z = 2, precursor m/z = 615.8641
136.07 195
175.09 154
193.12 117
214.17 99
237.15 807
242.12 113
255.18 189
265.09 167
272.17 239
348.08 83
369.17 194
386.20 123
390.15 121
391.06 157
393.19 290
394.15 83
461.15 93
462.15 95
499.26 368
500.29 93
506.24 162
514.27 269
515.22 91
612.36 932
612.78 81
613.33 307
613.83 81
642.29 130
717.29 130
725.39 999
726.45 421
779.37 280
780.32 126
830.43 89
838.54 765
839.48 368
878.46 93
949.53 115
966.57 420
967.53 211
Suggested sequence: TYQLIIINPR
Probability correct: 99%
Molecular formula: C57H95N15O15
Calculated monoisotopic mass: 1229.7132 Da
Intensity explained: 74%
Bond coverage: 8 of 9
Protein: Uncharacterized protein (Tery_1726, Q114T5)
Residues: 149-158
Species: Trichodesmium erythraeum
Order taken from the database: T1-Y2
Fragment ions:
725.39 → y6
612.36 → y5
237.15 → a2
838.54 → y7
726.45 → y6 iso1
966.57 → y8
839.48 → y7 iso1
499.26 → y4
393.19 → b3
272.17 → y2
967.53 → y8 iso1
136.07 → imm(Y)
369.17 → y3-NH3
255.18 → y2-NH3
265.09 → b2
506.24 → b4
175.09 → y1
386.20 → y3
949.53 → y8-NH3
500.29 → y4 iso1
394.15 → b3 iso1

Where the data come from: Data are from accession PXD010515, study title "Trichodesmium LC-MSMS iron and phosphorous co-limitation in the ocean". The sample comes from Trichodesmium erythraeum IMS101. Experimental condition: strain: IMS101. Digestion protease: trypsin. For these measurements the instrument was Orbitrap Fusion. Fragment masses are of low resolution, good to about 0.5 m/z.